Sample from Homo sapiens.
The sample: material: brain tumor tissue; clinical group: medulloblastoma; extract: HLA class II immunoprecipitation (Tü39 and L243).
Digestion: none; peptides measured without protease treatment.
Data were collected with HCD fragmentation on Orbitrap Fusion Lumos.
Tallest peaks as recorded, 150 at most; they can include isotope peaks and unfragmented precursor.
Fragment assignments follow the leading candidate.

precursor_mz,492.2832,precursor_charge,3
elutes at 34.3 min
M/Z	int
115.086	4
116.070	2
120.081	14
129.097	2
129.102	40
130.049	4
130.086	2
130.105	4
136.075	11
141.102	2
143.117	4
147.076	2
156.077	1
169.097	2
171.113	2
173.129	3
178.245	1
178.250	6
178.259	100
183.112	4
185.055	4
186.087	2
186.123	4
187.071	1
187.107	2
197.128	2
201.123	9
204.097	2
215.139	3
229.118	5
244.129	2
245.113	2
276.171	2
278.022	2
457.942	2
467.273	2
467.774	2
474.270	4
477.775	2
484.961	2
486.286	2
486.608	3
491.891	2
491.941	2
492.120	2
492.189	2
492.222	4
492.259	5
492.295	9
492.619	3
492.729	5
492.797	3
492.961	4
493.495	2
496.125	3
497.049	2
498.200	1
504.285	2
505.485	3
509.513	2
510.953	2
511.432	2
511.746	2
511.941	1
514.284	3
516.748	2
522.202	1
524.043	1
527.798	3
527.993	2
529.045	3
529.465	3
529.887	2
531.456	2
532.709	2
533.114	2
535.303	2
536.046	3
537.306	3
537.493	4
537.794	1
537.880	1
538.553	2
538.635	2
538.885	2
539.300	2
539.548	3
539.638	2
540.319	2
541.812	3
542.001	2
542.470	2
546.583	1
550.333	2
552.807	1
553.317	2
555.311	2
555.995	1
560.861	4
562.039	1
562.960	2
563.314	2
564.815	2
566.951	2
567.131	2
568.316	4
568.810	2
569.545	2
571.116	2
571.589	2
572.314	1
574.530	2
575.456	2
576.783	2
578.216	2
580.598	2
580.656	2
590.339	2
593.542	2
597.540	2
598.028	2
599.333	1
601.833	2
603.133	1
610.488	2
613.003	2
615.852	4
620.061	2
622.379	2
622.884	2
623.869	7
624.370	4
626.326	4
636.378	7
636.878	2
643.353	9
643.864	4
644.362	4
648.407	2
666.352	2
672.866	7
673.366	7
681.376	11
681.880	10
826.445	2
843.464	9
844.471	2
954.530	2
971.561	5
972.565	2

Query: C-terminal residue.
Glycine (G)

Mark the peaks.
120.08 is imm(F) | 186.09 is y2-H2O | 187.07 is y2-NH3 | 201.12 is a2 | 204.10 is y2 | 229.12 is b2 | 244.13 is b4-NH3++ | 477.78 is y9-NH3++ | 486.29 is y9++ | 486.61 is precursor-NH3+++ | 504.29 is b4 | 539.30 is y5-NH3 | 541.81 is y10-NH3++ | 550.33 is y10++ | 623.87 is y11++ | 624.37 is y11++ isotope | 626.33 is y6-NH3 | 636.38 is b11++ | 636.88 is b11++ isotope | 643.35 is y6 | 644.36 is y6 isotope | 672.87 is y12-NH3++ | 673.37 is y12-NH3++ isotope | 681.38 is y12++ | 681.88 is y12++ isotope | 826.45 is y8-NH3 | 843.46 is y8 | 844.47 is y8 isotope | 954.53 is y9-NH3 | 971.56 is y9 | 972.57 is y9 isotope

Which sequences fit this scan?
LDFKKTVSRPVQG [99%]

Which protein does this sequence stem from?
Hemicentin-1 (HMCN1, Q96RW7), residues 329 to 341.